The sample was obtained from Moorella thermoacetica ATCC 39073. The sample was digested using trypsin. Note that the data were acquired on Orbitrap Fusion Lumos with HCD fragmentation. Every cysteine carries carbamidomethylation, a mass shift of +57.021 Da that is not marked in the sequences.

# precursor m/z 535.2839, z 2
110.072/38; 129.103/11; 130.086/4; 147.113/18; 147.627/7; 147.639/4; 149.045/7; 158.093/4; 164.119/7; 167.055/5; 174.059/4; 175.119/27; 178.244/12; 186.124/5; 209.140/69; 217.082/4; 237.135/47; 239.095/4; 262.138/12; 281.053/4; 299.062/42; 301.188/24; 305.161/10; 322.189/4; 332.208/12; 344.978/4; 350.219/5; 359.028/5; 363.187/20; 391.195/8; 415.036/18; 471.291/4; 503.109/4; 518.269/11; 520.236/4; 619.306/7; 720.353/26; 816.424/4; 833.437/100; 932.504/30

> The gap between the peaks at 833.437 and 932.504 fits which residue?
The gap equals 99.067 and corresponds to valine (V), which has a residue mass of 99.068.

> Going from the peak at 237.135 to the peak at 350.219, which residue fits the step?
The interval measures 113.084 and matches leucine or isoleucine (L/I), residue mass 113.084.

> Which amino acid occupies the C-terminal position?
The residue is arginine (R).

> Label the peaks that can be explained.
immonium H	110.07
y(1)-NH3	158.09
y(1)	175.12
a(2)	209.14
internal ES	217.08
b(2)	237.14
b(3)-H2O	332.21
b(3)	350.22
y(3)	391.20
y(4)	520.24
y(5)	619.31
y(6)	720.35
y(7)	833.44
y(8)	932.50

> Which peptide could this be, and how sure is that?
HVITVESER, probability 99%

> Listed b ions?
b2 and b3.

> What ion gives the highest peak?
The signal at m/z 833.437 corresponds to y(7), namely the last 7 residues (ITVESER), charge 1+.